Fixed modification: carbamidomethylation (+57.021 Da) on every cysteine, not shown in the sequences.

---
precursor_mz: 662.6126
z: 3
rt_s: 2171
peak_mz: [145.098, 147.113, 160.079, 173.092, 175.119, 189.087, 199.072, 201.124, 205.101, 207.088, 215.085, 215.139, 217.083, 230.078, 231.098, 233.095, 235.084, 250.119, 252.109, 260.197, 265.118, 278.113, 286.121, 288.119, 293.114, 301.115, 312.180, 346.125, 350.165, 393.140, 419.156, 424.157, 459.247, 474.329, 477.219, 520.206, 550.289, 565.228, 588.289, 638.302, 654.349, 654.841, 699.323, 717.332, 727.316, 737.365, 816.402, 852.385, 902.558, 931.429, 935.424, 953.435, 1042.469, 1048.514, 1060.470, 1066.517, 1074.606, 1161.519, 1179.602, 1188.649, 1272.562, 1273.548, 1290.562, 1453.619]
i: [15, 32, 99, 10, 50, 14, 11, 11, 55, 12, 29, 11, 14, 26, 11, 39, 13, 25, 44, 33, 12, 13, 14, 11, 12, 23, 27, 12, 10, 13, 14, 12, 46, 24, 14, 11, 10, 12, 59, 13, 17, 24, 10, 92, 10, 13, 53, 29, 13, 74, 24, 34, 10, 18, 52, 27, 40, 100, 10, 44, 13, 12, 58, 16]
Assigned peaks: 145.098 internal-TA-CO; 173.092 internal-TA; 175.119 y1; 205.101 a2; 215.085 b2-H2O; 230.078 internal-DN; 231.098 internal-ET; 233.095 b2; 250.119 internal-NY-CO; 265.118 internal-YE-CO; 278.113 internal-NY; 286.121 b3-H2O; 288.119 internal-TAD; 293.114 internal-YE; 301.115 internal-ADN; 312.180 y2; 346.125 internal-TED; 350.165 y5-H2O(2+); 393.140 internal-DNY; 419.156 b4; 459.247 y3; 588.289 y4; 699.323 y5-H2O; 717.332 y5; 727.316 y11(2+); 816.402 y6; 931.429 y7; 1042.469 y8-H2O; 1060.470 y8; 1161.519 y9; 1272.562 y10-H2O; 1290.562 y10; 1453.619 y11
Best candidate: MTADNYETEDVEEFHR [firm]
Formula: C83H120N22O33S; Backbone bonds with an ion: 13 of 15; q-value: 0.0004; Measured neutral mass: 1984.816 Da

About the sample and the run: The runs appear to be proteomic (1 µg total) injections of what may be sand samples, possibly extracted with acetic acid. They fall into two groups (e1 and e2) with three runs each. Digestion was done with trypsin. Fragment ions were generated by HCD.